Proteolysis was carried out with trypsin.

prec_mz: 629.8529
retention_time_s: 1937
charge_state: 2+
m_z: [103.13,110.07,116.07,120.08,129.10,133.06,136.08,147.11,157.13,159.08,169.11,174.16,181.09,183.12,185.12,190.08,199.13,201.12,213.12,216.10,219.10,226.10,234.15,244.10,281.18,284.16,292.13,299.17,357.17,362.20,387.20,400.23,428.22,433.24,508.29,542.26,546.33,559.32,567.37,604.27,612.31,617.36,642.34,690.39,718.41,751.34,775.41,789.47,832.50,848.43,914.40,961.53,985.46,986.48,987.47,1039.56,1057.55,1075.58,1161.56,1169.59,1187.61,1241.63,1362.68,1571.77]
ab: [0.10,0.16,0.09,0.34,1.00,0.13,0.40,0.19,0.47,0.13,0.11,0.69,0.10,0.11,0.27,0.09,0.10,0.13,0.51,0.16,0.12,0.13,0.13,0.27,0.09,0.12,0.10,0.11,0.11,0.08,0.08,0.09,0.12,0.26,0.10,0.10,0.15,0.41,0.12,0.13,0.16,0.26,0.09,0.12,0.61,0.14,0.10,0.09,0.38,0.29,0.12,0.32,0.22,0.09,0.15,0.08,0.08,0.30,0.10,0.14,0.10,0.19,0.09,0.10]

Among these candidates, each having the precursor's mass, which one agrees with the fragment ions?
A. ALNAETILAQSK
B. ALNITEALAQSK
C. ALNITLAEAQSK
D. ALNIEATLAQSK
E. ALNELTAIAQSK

E = ALNELTAIAQSK.

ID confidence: very high
Marked peaks:
y2 +SK: 234.15
y3 +Q: 362.20
y4 +A: 433.24
y5 +I: 546.33
y6 +A: 617.36
y7 +T: 718.41
b2 +AL: 185.12
b3 +N: 299.17
b4 +E: 428.22
b6 +LT: 642.34
y1-H2O: 129.10
y10-NH3: 1057.55
a2: 157.13